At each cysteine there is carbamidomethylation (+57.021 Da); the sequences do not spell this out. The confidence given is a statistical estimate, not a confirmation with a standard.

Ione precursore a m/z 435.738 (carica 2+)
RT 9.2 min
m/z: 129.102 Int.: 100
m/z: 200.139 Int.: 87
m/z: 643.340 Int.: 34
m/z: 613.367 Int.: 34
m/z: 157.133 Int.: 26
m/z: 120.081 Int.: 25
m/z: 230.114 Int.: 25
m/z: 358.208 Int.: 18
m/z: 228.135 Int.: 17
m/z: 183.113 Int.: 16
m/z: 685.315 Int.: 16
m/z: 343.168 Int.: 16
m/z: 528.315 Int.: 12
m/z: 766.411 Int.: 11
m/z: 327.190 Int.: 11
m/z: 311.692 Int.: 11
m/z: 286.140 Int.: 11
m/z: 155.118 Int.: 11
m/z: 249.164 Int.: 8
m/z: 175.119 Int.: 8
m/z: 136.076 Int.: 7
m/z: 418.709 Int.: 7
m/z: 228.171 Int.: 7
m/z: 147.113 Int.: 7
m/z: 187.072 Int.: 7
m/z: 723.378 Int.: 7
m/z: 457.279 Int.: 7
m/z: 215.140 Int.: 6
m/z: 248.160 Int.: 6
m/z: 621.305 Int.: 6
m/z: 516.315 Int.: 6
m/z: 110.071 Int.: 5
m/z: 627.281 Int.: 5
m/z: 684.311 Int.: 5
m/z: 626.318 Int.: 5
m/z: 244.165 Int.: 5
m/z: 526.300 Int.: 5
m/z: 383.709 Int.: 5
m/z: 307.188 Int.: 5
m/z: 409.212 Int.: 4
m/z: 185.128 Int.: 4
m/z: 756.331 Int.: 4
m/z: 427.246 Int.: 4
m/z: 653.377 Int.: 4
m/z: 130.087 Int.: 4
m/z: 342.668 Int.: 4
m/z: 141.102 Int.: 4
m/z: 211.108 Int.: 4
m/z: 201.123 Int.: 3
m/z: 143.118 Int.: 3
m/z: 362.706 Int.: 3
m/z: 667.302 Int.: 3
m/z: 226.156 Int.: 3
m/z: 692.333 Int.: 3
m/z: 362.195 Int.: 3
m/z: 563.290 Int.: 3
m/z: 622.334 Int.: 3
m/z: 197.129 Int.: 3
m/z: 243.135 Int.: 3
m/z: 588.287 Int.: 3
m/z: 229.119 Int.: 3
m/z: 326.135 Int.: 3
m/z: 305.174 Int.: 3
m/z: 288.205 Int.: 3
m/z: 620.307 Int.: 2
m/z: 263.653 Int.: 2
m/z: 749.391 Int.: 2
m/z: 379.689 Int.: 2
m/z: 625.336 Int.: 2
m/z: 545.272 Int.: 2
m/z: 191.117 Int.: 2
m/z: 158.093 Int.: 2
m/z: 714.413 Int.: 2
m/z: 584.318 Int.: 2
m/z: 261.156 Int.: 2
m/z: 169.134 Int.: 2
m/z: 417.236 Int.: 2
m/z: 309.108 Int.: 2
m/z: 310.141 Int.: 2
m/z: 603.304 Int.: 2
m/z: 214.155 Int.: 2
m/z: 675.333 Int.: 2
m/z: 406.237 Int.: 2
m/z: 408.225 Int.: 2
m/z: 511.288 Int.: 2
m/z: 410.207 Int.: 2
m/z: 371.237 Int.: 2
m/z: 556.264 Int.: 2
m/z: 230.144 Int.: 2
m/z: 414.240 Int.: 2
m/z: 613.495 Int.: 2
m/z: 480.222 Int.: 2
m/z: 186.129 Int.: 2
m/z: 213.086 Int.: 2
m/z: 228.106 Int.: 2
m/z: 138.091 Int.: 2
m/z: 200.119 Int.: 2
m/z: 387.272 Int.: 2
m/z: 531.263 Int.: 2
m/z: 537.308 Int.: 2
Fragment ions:
- a2, 200.139
- b2-NH3, 211.108
- y2-NH3, 213.086
- b2, 228.135
- y2, 230.114
- int. DAV, 286.140
- b3-NH3, 326.135
- b3, 343.168
- y3, 358.208
- y4, 457.279
- y5-NH3, 511.288
- y5, 528.315
- y6-H2O, 625.336
- y6-NH3, 626.318
- y6, 643.340
Proposed sequence: NLDAVKPN
Match confidence: 98%
Formula: C37H63N11O13
Explained intensity: 32%
Peptide ends: one end was not made by the enzyme

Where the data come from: The origin of the sample is Scophthalmus maximus. Recorded for this sample: material: liver lipid droplets; time: 48 hours post-injection; treatment: PBS injection (control). The sample was digested using trypsin. Tandem mass spectra were obtained on Q Exactive HF by means of HCD fragmentation.